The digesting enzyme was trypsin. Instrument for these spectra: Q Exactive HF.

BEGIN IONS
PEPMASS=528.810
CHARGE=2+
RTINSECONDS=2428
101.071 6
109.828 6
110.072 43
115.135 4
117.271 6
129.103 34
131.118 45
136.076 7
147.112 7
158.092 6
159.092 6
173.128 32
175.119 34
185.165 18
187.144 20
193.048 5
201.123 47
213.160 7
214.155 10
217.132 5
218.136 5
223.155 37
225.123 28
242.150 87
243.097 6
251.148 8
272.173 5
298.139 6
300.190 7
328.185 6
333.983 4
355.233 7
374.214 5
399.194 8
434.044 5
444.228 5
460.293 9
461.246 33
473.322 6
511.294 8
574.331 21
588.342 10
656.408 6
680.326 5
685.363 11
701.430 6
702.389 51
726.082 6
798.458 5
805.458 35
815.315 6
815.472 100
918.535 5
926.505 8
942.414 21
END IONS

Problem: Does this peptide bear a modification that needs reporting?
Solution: Nope.

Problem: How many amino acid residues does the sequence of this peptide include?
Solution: Length: 9 residues.

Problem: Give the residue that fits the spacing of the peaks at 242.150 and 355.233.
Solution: The gap comes to 113.083. The residue that fits is leucine or isoleucine (L/I), residue mass 113.084.

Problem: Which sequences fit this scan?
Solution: LQIQLSAQR
P(correct): 99%

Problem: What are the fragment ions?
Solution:
- 101.071: immonium Q
- 158.092: y1-NH3
- 173.128: internal LS-CO
- 175.119: y1
- 201.123: internal LS
- 214.155: a2
- 225.123: b2-NH3
- 242.150: b2
- 355.233: b3
- 374.214: y3
- 461.246: y4
- 574.331: y5
- 685.363: y6-NH3
- 702.389: y6
- 815.472: y7
- 926.505: y8-NH3

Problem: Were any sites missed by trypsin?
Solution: No, none.

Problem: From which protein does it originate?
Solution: Protein LRATD2 (LRATD2, Q96KN1), residues 230 to 238.